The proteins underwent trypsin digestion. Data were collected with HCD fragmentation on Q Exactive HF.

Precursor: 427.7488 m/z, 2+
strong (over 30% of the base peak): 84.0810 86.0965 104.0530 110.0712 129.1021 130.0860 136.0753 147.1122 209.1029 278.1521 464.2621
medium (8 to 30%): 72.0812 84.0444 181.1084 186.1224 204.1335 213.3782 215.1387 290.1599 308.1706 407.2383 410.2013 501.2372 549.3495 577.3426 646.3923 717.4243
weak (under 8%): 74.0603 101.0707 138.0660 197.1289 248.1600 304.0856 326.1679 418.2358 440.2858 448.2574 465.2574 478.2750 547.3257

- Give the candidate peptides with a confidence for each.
    HAVVGIMK | high, 99%

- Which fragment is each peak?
  110.0712: imm. H, 129.1021: y1-H2O, 209.1029: b2, 147.1122: y1, 86.0965: imm. L/I, 84.0810: imm. K-NH3, 104.0530: imm. M, 278.1521: y2, 130.0860: y1-NH3, 464.2621: b5, 577.3426: b6, 181.1084: a2, 308.1706: b3, 717.4243: y7, 646.3923: y6, 549.3495: a6, 290.1599: b3-H2O, 72.0812: imm. V, 407.2383: b4, 547.3257: y5, 448.2574: y4

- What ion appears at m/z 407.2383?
  The ion b4 accounts for m/z 407.2383: the first 4 residues (HAVV), charge 1+.

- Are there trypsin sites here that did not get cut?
  No missed sites.